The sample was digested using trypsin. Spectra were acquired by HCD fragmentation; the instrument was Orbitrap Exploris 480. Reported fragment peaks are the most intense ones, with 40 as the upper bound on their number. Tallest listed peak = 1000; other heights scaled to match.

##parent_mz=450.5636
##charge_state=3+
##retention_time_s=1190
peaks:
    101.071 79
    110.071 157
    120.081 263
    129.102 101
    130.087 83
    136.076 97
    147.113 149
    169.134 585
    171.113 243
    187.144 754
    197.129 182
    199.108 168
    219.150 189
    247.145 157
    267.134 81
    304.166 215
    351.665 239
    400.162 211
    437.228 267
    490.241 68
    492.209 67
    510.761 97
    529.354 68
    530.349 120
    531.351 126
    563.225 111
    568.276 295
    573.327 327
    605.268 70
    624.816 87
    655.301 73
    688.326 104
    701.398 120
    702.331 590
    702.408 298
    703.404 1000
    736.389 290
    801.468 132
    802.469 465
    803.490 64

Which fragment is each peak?
110.071: imm(H)
120.081: imm(F)
129.102: y1-H2O+
130.087: y1-NH3+
136.076: imm(Y)
147.113: y1+
187.144: a2+
197.129: b2-H2O+
400.162: int. DFH
437.228: y7++
510.761: y8++
563.225: int. DFHY
568.276: y9++
573.327: y5+
624.816: y10++
736.389: y6+

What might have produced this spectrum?
TIDFHYPETVK
Certainty: secure, 99%
Lower-ranked matches: none close

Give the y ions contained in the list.
y1, y5, y6, y7, y8, y9 and y10.

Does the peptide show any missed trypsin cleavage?
There are none.

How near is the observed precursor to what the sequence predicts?
The m/z should be 450.5627 in theory, so the error is +2.0 ppm.

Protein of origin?
Acetolactate synthase (SAMN02745219_01101, A0A1M6E5D1, Desulfofundulus thermosubterraneus), residues 167 to 177.